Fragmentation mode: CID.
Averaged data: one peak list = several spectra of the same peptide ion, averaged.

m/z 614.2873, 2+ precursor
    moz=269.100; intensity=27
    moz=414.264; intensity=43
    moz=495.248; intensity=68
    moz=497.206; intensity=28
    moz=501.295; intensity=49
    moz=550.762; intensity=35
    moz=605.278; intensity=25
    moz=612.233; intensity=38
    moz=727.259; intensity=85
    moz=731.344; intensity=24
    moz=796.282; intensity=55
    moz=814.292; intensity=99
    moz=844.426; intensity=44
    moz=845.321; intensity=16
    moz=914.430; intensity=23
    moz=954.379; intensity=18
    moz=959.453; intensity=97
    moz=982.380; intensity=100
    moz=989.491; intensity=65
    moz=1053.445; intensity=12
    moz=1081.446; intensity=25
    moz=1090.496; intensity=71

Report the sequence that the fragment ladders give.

Neutral mass 1226.560 Da (precursor m/z 614.2873, 2+).

The y ladder begins at 19.018 (water plus a proton) and is read from the C-terminus:
y ion 414.264: +395.246 = a gap (residues unknown)
y ion 501.295: +87.031 = S
y ion 731.344: +230.049 = perhaps D + D
y ion 844.426: +113.082 = L/I
y ion 959.453: +115.027 = D
y ion 1090.496: +131.043 = M
Interval from the last y ion to the full peptide (MH+): 137.07 = H

b series, reading in from the N-terminus, initial value a proton (1.007):
b2 269.100: +268.093 = a gap, perhaps H + M
b4 497.206: +228.106 = a gap, perhaps D + L/I, or E + V, or M + P
b5 612.233: +115.027 = D
b6 727.259: +115.026 = D
b7 814.292: +87.033 = S
b9 982.380: +168.088 = a gap, perhaps A + P
b10 1081.446: +99.066 = V
From the final b ion to the full peptide (MH+, water subtracted): 128.11 = K

Partial sequence: HMDLDDS<gap 168.088>VK. Leu and Ile weigh the same, so both are written L.

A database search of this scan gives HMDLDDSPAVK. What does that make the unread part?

PA accounts for the 168.088 gap (calc. 168.090).
The peptide's calculated mass is 1226.560 Da.

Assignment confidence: almost certain
Fragment annotation: 269.10 (b2), 414.26 (y4), 497.21 (b4), 501.30 (y5), 605.28 (precursor-H2O 2+), 612.23 (b5), 727.26 (b6), 731.34 (y7), 796.28 (b7-H2O), 814.29 (b7), 844.43 (y8), 954.38 (a9), 959.45 (y9), 982.38 (b9), 1053.45 (a10), 1081.45 (b10), 1090.50 (y10)